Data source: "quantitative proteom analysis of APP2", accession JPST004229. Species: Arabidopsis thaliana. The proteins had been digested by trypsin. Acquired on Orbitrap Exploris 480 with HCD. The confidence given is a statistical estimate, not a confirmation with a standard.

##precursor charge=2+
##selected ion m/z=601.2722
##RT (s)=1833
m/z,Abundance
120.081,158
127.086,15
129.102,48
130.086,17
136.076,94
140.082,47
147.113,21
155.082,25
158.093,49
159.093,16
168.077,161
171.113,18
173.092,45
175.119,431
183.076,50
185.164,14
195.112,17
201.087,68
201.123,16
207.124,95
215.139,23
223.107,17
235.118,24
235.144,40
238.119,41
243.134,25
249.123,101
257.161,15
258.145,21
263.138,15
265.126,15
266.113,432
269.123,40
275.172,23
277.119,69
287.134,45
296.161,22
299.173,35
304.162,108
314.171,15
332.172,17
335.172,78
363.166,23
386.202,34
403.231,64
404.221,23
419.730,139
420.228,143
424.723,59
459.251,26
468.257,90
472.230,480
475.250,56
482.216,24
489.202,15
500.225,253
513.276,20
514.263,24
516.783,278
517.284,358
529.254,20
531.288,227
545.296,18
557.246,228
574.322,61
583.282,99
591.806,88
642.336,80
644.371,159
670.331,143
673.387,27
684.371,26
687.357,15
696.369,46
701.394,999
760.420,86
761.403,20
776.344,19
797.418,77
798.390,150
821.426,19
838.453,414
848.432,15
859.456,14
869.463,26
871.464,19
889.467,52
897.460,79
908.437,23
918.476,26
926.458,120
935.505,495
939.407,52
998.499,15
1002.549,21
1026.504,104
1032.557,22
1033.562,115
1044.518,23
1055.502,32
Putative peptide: VYYELDDER
Confidence in the match: highly likely
Could also be: none close
PTMs: none
Precursor error: -0.0 ppm
Explained intensity: 9%
Fragment matches: {"136.076": "immonium Y", "158.093": "y1-NH3", "175.119": "y1", "235.144": "a2", "263.138": "b2", "287.134": "y2-NH3", "304.162": "y2", "776.344": "y6", "939.407": "y7"}
Probable co-eluting peptide: FEETLYGTSR, charge 2, m/z 601.79; its peaks: b2 277.119, y5 583.282, y6 696.369, y7 797.418, y8 926.458, y9 1055.502